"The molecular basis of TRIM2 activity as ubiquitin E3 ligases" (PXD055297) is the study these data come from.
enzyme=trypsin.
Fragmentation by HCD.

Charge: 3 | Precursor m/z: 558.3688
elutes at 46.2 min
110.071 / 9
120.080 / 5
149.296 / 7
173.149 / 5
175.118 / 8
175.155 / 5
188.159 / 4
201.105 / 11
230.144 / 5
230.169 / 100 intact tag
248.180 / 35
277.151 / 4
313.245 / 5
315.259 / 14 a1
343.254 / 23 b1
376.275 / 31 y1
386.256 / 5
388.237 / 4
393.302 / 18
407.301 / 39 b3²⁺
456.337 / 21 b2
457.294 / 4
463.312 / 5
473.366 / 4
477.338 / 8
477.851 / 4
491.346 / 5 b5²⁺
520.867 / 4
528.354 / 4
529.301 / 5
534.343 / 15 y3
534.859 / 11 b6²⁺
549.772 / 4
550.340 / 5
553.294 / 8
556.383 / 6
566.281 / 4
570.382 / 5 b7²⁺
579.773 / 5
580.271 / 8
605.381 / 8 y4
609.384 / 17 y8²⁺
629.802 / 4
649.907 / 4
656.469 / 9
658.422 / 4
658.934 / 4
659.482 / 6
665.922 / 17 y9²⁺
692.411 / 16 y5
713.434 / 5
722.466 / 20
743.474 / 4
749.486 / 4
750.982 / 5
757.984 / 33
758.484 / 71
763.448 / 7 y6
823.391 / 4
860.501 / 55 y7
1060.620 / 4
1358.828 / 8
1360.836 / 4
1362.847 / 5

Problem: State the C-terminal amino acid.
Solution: The residue is lysine (K).

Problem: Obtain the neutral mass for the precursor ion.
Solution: 1672.085 Da, from (m/z − 1.00728) × 3.

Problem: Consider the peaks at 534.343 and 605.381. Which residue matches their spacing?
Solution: Measured gap 71.038 versus residue mass 71.037: a match to alanine (A).

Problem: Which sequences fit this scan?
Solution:
1. [TMT6plex]-LLK[TMT6plex]PASAGTK[TMT6plex] | 99%

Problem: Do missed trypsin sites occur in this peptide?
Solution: No.

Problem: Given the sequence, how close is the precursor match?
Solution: Expected m/z 558.3691; deviation -0.6 ppm.

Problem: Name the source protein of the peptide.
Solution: ATPase family gene 2 protein homolog A (Afg2a, Q3UMC0, Mus musculus), residues 308 to 317.